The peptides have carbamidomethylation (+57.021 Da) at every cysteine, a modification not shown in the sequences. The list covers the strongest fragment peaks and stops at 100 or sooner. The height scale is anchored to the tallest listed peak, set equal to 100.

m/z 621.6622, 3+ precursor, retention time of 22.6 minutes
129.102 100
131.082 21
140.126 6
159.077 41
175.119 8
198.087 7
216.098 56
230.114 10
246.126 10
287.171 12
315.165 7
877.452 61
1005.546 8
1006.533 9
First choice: TGGVTQNSIKPYQSINR (confidence 90%)
Calculated monoisotopic mass: 1861.9646 Da | Precursor error: +0.1 ppm | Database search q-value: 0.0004 | Observed mass: 1861.965 Da | Stretches of unproven order: T1-G2, T5-I9, P11-N16
Fragment matches:
  175.119 y1
  877.452 y7
  1005.546 y8
  159.077 b2
  216.098 b3
  315.165 b4
  198.087 b3-H2O
  131.082 a2
  287.171 a4
  230.114 int TQ

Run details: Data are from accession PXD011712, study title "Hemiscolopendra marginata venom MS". The material is from Hemiscolopendra marginata. The sample: material: whole venom; treatment: spiked with E. coli protein standards. Digestion: trypsin. The peptides were measured on Q Exactive.